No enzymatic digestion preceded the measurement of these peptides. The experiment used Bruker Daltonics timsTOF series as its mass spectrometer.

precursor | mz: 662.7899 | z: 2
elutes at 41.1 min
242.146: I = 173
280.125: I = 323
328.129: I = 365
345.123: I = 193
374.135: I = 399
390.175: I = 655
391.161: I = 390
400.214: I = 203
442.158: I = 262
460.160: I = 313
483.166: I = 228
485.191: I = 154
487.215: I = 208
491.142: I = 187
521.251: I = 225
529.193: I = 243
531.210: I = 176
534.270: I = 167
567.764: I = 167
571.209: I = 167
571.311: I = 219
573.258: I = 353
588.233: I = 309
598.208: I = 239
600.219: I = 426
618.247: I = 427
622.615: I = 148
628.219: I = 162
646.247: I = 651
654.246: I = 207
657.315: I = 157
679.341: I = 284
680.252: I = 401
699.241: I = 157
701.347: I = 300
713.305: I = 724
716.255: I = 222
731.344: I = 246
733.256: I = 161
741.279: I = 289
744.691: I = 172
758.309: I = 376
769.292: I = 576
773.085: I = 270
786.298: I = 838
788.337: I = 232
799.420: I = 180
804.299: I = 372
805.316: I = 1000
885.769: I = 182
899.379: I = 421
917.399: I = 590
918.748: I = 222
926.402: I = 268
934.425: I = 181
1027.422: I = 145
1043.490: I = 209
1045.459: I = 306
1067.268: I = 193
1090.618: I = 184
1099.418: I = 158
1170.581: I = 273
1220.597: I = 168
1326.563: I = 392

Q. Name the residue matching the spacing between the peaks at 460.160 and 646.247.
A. The observed gap, 186.087, agrees with the residue mass of tryptophan (W), 186.079.

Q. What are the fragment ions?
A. {"y2 +NF": 280.13, "y4 +IQ": 521.25, "y6 +SA": 679.34, "b3 +SEQ": 345.12, "b4 +D": 460.16, "b5 +W": 646.25, "b6 +S": 733.26, "b7 +A": 804.30, "b8 +I": 917.40, "b9 +Q": 1045.46, "y3-H2O": 390.18, "y3-NH3": 391.16, "b4-H2O": 442.16, "b5-H2O": 628.22, "b6-NH3": 716.26, "b7-H2O": 786.30, "b8-H2O": 899.38, "b9-H2O": 1027.42, "a5": 618.25, "prec-NH3^2": 654.25, "internal SAIQ": 400.21}

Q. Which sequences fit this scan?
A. SEQDWSAIQNF
Est. probability: 99%

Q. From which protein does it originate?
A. ADP-ribosylation factor-binding protein GGA2 (GGA2, Q9UJY4), residues 39 to 49.

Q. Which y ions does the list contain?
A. y2, y4 and y6.

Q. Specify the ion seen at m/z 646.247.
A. Ion b5 is the peak at m/z 646.247: the first 5 residues (SEQDW), charge 1+.

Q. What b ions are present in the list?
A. b3, b4, b5, b6, b7, b8 and b9.